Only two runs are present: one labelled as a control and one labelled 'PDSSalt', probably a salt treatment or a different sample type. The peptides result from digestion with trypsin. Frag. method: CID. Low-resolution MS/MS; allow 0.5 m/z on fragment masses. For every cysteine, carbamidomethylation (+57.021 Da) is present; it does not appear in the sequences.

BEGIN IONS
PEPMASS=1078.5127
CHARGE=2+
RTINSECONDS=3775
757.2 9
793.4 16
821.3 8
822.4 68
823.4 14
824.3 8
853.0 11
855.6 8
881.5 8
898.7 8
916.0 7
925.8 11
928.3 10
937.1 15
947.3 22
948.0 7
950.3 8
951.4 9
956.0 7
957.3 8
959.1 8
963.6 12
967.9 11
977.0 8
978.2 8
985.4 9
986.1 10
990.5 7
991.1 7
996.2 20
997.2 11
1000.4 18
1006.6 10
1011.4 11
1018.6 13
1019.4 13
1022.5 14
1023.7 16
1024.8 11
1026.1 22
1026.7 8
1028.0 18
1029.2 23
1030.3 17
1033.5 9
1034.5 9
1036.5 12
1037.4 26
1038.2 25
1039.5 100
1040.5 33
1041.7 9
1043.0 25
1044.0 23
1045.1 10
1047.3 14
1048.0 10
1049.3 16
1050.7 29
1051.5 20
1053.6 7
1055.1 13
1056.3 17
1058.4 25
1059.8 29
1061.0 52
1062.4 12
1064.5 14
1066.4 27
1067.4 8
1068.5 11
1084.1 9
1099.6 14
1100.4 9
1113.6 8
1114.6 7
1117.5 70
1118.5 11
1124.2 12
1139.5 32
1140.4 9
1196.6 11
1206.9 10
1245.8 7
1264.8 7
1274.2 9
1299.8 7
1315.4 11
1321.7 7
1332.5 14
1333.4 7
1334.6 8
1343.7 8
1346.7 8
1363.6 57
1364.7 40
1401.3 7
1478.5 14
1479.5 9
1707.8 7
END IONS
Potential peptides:
- STLFAASDPQVPEYCETLK (very likely, 90%)
Theoretical neutral mass: 2155.0143 Da; Precursor mass error: -1.6 ppm; Intensity explained: 29%; Backbone bonds with an ion: 6 of 18; Neutral mass: 2155.011 Da; Order not shown by the fragments: S1-F4, A5-S7, P9-Q10, P12-E13, Y14-K19
Assignments: y8 = 1039.5; y11 +PQV = 1363.6; y12 +D = 1478.5; y15 +AAS = 1707.8; b8 = 793.4; b10 +PQ = 1018.6; b11 +V = 1117.5; b13 +PE = 1343.7; y8-NH3 = 1022.5; b10-H2O = 1000.4; b11-H2O = 1099.6; b12-H2O = 1196.6; a10 = 990.5; y8 13C = 1040.5; b11-H2O 13C = 1100.4; b11 13C = 1118.5; y11 13C = 1364.7; y12 13C = 1479.5